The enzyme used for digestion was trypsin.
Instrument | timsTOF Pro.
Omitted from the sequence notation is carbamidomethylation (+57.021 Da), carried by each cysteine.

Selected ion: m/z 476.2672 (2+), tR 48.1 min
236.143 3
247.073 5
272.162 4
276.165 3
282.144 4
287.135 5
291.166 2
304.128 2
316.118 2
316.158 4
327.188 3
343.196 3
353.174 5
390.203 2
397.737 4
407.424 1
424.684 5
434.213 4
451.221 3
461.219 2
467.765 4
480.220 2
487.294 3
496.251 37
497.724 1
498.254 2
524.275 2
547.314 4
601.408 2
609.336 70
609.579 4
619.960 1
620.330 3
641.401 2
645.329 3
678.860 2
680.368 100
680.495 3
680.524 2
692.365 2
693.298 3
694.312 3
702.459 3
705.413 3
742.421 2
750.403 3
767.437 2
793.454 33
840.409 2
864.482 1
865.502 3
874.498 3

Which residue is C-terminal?
R, that is, arginine.

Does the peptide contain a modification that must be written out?
Nope.

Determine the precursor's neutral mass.
The value is 950.520 Da, the product of (m/z − 1.00728) and 2.

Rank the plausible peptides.
SALAIYGTR
Confidence: almost certain

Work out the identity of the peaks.
y2 (276.165), y4 (496.251), y5 (609.336), y6 (680.368), y7 (793.454), y8 (864.482), b3 (272.162), b4 (343.196), y3-NH3 (316.158)